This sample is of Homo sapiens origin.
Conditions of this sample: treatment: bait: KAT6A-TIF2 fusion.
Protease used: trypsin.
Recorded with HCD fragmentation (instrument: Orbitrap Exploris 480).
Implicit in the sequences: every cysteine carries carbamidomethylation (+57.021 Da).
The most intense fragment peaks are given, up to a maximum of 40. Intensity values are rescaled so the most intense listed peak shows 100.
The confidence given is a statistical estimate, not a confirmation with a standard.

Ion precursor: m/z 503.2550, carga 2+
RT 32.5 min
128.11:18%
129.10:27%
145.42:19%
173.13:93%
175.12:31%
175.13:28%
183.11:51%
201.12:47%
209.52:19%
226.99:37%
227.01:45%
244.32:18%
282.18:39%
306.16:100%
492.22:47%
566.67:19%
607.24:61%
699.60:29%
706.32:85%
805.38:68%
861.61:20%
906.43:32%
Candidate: VTVVDADMR
ID confidence: high, 99%
Mods: none
Chemical formula: C41H72N12O15S
Calculated monoisotopic mass: 1004.4961 Da
Mass error: -0.6 ppm
Share of listed intensity explained: 70%
From protein: Putative exonuclease GOR (REXO1L1P, Q8IX06)
Taxon: Homo sapiens
Neutral mass: 1004.495 Da
Order not shown by the fragments: A6-D7
Peak labels:
a2	173.13
y1	175.12
b2-H2O	183.11
b2	201.12
b3-H2O	282.18
y2	306.16
y4	492.22
y5	607.24
y6	706.32
y7	805.38
y8	906.43